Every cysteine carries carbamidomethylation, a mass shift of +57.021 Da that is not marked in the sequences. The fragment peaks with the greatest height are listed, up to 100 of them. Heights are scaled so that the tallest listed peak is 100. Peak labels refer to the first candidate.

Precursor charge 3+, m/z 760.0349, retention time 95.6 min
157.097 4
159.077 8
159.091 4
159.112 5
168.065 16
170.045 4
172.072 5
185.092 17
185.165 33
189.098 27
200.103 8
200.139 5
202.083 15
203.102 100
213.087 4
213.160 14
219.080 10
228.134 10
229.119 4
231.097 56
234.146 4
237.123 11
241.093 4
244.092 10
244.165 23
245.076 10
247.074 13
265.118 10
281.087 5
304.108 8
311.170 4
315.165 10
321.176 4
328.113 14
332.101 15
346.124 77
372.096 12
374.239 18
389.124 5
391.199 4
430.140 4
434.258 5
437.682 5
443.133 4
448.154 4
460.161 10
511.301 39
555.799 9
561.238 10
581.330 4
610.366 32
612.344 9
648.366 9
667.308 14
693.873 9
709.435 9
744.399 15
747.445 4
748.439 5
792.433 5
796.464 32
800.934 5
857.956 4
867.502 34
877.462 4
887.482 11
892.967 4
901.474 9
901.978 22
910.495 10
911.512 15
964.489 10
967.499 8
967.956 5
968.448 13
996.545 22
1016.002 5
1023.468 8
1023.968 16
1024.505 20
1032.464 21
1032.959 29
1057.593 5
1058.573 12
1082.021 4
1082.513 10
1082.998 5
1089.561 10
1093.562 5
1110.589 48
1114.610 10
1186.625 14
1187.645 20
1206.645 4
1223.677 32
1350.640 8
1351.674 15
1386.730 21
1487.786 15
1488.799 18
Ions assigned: {"int AS": 159.077, "int NL-CO": 200.139, "int SN": 202.083, "a2+": 203.102, "b2-H2O+": 213.087, "int MS": 219.080, "int NL": 228.134, "b2+": 231.097, "int TY-CO": 237.123, "int NE": 244.092, "int ED": 245.076, "int DM": 247.074, "int TY": 265.118, "int SNL": 315.165, "b3-H2O+": 328.113, "b3+": 346.124, "y3+": 374.239, "int YLN": 391.199, "y8++": 434.258, "y4+": 511.301, "y10++": 555.799, "y5+": 610.366, "y11++": 612.344, "y12++": 693.873, "y6+": 709.435, "y13++": 744.399, "y14-NH3++": 792.433, "y7+": 796.464, "y14++": 800.934, "y15++": 857.956, "y8+": 867.502, "y16-NH3++": 892.967, "y16++": 901.474, "y9+": 996.545, "y18-NH3++": 1016.002, "y18++": 1024.505, "y10-NH3+": 1093.562, "y10+": 1110.589, "y11-NH3+": 1206.645, "y11+": 1223.677, "y12+": 1386.730, "y13+": 1487.786, "y13+ isotope": 1488.799}
Top candidate: TEDMSNLTYLNEASVVHNLK
How sure: high, 90%
Modifications: none; Molecular formula: C97H156N26O35S; Precursor mass error: -5.2 ppm; Share of listed intensity explained: 58%; Bond coverage: 16 of 19; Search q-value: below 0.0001; Precursor neutral mass: 2277.083 Da; Order taken from the database: T1-E2, N18-K20

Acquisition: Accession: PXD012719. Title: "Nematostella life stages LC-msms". The sample is from Nematostella vectensis. The sample was digested using trypsin. Note that the data were acquired on Q Exactive with HCD fragmentation.